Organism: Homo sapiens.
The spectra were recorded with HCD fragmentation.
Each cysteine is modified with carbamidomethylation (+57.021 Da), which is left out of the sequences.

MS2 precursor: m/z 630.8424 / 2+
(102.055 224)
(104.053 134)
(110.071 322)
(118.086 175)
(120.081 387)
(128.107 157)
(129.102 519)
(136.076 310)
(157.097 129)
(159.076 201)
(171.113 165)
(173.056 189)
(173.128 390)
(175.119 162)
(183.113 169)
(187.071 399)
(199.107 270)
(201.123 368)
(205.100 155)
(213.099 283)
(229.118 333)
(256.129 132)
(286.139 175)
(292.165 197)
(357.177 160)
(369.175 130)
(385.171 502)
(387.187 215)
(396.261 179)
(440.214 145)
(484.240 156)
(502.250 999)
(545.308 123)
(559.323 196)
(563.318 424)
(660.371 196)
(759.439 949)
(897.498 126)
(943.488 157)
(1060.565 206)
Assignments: imm(E) = 102.055, y(1) = 118.086, imm(Y) = 136.076, internal-TG = 159.076, internal-PT-CO = 171.113, a(2) = 173.128, b(2)-H2O = 183.113, internal-GE = 187.071, internal-PT = 199.107, b(2) = 201.123, y(2)-H2O = 229.118, internal-PTG = 256.129, y(3)-H2O = 286.139, internal-YK = 292.165, internal-PTGE = 385.171, y(4)-H2O = 387.187, internal-KAPV = 396.261, y(5)-H2O = 484.240, y(5) = 502.250, b(5)-H2O = 545.308, b(5) = 563.318, b(6) = 660.371, b(7) = 759.439, y(9) = 897.498, y(10) = 1060.565
Match: VTYKAPVPTGEV
Est. probability: 0.99
Modified residues: none
Theoretical neutral mass: 1259.6762 Da
Explained intensity: 70%
Backbone bonds with an ion: 6 of 11
From protein: Calnexin (CANX, P27824)
Location: 58-69
Taxon: Homo sapiens
Neutral mass: 1259.670 Da
Residues the ladder does not order: V1-T2, K4-A5, P8-E11